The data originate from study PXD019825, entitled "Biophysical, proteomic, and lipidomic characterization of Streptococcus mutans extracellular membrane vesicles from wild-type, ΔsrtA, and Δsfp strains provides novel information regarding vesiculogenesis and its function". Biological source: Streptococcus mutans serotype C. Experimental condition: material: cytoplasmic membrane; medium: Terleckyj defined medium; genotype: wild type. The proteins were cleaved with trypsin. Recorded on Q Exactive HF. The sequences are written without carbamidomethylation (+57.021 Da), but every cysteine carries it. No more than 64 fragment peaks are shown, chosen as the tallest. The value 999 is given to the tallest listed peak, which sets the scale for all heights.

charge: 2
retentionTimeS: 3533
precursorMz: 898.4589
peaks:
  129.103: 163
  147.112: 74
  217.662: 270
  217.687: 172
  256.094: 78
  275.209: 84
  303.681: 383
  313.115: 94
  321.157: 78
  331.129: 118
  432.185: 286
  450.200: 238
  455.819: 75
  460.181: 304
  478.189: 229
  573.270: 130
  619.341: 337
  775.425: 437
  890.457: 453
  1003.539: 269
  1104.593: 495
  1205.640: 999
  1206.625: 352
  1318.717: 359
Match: ESGGFITTIDGVTQDKK
Chance of being right: 0.99
Modified residues: none | Theoretical neutral mass: 1794.9000 Da | Precursor error: +1.8 ppm | Cleavages seen: 10 of 16 | Protein: DUF4430 domain-containing protein (IGS65_004505, A0AAX1K5N0) | Position in protein: 73-89 | Neutral mass: 1794.903 Da | Order not fixed by the main ion series: E1-G4, G11-V12, T13-D15
Assignments: 1205.640 [y11]; 1104.593 [y10]; 890.457 [y8]; 775.425 [y7]; 1318.717 [y12]; 619.341 [y5]; 460.181 [b5-H2O]; 1003.539 [y9]; 450.200 [a5]; 478.189 [b5]; 129.103 [y1-H2O]; 573.270 [b6-H2O]; 331.129 [b4]; 313.115 [b4-H2O]; 275.209 [y2]; 256.094 [b3-H2O]; 147.112 [y1]